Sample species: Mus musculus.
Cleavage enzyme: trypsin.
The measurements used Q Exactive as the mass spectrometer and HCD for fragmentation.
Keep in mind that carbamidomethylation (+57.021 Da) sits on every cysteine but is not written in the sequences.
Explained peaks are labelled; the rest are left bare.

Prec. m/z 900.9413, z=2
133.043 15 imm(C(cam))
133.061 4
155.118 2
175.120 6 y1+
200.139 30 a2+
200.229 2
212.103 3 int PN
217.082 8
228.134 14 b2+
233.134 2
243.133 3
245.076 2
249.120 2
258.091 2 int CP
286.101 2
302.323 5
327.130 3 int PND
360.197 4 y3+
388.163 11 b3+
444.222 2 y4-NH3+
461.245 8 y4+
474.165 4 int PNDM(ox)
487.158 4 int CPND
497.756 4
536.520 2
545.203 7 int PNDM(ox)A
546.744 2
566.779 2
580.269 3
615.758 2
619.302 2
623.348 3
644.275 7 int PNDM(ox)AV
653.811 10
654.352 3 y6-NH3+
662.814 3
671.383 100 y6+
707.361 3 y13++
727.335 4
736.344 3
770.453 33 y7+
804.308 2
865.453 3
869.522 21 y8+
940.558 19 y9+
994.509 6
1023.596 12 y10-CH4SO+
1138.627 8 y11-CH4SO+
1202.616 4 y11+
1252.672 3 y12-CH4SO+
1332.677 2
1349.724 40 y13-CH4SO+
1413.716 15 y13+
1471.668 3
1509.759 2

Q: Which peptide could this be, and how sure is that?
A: {"NICPNDM(ox)AVVPITANR": "99%"}

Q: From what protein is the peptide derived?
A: Prolactin-inducible protein homolog (Pip, P02816), residues 121 to 136.